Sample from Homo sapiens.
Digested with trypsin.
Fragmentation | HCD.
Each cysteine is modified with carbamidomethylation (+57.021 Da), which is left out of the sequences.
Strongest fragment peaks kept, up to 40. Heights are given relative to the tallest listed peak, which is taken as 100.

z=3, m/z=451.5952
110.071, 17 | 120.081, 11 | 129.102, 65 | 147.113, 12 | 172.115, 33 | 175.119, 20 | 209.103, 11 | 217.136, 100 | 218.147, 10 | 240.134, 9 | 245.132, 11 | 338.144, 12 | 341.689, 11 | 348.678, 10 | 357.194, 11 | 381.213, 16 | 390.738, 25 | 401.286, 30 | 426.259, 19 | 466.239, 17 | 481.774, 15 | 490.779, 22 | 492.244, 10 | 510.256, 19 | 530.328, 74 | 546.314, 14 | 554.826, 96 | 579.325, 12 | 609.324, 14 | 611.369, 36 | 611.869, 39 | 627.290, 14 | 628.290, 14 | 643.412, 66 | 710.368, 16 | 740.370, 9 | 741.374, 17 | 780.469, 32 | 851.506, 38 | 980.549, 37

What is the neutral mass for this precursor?
In daltons, 1351.764, from (m/z − 1.00728) × 3.

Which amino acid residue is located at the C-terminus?
R, that is, arginine.

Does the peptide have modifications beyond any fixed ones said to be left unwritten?
Modifications to report: none.

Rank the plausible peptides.
MLKEAHIELLR, 99%

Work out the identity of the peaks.
217.136 -> a2+, 554.826 -> y9++, 530.328 -> y4+, 643.412 -> y5+, 611.869 -> y10++ 13C, 851.506 -> y7+, 980.549 -> y8+, 611.369 -> y10++, 780.469 -> y6+, 401.286 -> y3+, 390.738 -> y6++, 490.779 -> y8++, 175.119 -> y1+, 426.259 -> y7++, 466.239 -> int. KEAH, 110.071 -> immonium H, 710.368 -> b6+, 481.774 -> y8-H2O++, 546.314 -> y9-NH3++, 338.144 -> int. EAH, 209.103 -> int. AH, 245.132 -> b2+
Probably mixed in: FLHDNIVEYAK, 3+, precursor 450.23. Ions: 147.113 -> y1+, 218.147 -> y2+, 381.213 -> y3+, 510.256 -> y4+, 609.324 -> y5+, 627.290 -> b5+, 740.370 -> b6+